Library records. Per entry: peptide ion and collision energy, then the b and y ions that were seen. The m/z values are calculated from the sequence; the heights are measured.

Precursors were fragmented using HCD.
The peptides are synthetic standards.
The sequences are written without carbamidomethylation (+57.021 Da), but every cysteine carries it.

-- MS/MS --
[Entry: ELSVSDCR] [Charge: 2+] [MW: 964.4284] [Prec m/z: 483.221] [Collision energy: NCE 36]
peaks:
836.3931   16 = y7
723.3090   468 = y6
636.2770   149 = y5
537.2086   568 = y4
450.1765   73 = y3
335.1496   1000 = y2
330.1660   12 = b3
318.6421   5 = y5^2
269.1079   4 = y4^2
243.1339   58 = b2
175.1190   79 = y1

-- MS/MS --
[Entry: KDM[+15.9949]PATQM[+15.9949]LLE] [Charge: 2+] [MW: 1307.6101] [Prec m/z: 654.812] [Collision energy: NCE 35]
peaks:
1048.4802   366 = b9
935.3961   526 = b8
788.3607   677 = b7
660.3021   178 = b6
559.2545   245 = b5
524.7437   56 = b9^2
468.2017   1000 = b8^2
394.6840   218 = b7^2
391.1646   255 = b3
330.6547   87 = b6^2
280.1309   45 = b5^2
261.1445   585 = y2
244.1292   34 = b2
148.0604   468 = y1

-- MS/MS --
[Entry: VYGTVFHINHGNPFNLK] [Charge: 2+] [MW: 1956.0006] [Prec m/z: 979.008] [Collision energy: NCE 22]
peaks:
1583.7754   162 = b14
1437.7386   271 = y12
1339.6542   497 = b12
1290.6702   384 = y11
1168.5898   281 = b10
1153.6113   261 = y10
1040.5272   464 = y9
1031.5309   166 = b9
929.4734   139 = y16^2
926.4843   354 = y8
917.4880   359 = b8
905.9548   1000 = b16^2
849.4128   733 = b15^2
847.9417   414 = y15^2
804.4039   333 = b7
789.4254   283 = y7
768.9072   134 = y13^2
719.3729   224 = y12^2
667.3450   168 = b6
618.3610   796 = y5
520.2766   112 = b5
421.2082   145 = b4
374.2398   281 = y3
260.1969   136 = y2

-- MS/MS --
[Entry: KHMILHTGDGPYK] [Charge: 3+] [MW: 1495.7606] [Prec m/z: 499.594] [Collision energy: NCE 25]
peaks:
1100.5735   44 = y10
987.4894   19 = y9
874.4053   45 = y8
737.3464   224 = y7
684.8401   1000 = y12^2
675.8348   277 = b12^2
636.2988   104 = y6
623.3698   32 = b5
616.3106   280 = y11^2
594.3032   36 = b11^2
579.2773   18 = y5
550.7904   37 = y10^2
545.7767   45 = b10^2
517.2660   96 = b9^2
510.2857   11 = b4
494.2484   234 = y9^2
464.2504   163 = y4
437.7063   78 = y8^2
431.2418   50 = b7^2
380.7180   137 = b6^2
369.1768   14 = y7^2
310.1761   11 = y2
266.1612   34 = b2
147.1128   91 = y1

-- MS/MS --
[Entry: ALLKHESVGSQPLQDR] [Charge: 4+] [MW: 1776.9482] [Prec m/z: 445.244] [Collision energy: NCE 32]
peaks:
1150.6215   2 = b11
1022.5629   17 = b10
935.5309   21 = b9
878.5094   35 = b8
802.4255   5 = b15^2
779.4410   37 = b7
692.4090   26 = b6
628.3413   403 = y5
624.3408   2 = b12^2
575.8144   158 = b11^2
563.3664   9 = b5
535.2861   4 = b15^3
531.2885   306 = y4
511.7851   226 = b10^2
500.2645   2 = y9^2
468.2691   119 = b9^2
439.7584   46 = b8^2
418.2045   1000 = y3
390.2242   77 = b7^2
346.7081   18 = b6^2
314.6743   255 = y5^2
298.2125   29 = b3
290.1459   123 = y2
282.1868   3 = b5^2
209.6059   8 = y3^2
185.1284   181 = b2
175.1190   331 = y1

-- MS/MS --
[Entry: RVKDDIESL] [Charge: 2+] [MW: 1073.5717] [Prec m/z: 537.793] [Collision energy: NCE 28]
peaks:
943.4843   109 = b8
856.4523   1000 = b7
819.4094   10 = y7
727.4097   438 = b6
614.3256   401 = b5
576.2875   11 = y5
499.2987   133 = b4
472.2458   697 = b8^2
461.2606   19 = y4
428.7298   544 = b7^2
384.2718   56 = b3
364.2085   131 = b6^2
348.1765   85 = y3
307.6665   100 = b5^2
256.1768   53 = b2
219.1339   777 = y2
132.1019   223 = y1

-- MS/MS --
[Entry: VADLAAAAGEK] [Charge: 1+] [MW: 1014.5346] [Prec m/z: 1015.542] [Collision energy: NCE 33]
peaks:
916.4734   55 = y10
869.4363   32 = b10
845.4363   106 = y9
740.3937   53 = b9
730.4094   271 = y8
683.3723   96 = b8
617.3253   377 = y7
612.3351   363 = b7
546.2882   709 = y6
541.2980   517 = b6
475.2511   852 = y5
470.2609   419 = b5
404.2140   1000 = y4
399.2238   221 = b4
333.1768   408 = y3
286.1397   728 = b3
276.1554   92 = y2
171.1128   117 = b2
147.1128   166 = y1

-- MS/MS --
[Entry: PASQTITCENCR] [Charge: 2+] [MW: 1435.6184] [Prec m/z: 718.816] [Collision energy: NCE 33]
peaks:
1339.5729   182 = y11
1268.5358   443 = y10
1181.5038   171 = y9
1053.4452   781 = y8
952.3975   505 = y7
839.3135   1000 = y6
738.2657   274 = y5
598.3195   41 = b6
578.2351   141 = y4
485.2354   171 = b5
449.1925   103 = y3
384.1878   176 = b4
335.1496   525 = y2
256.1292   283 = b3
175.1190   93 = y1
169.0972   593 = b2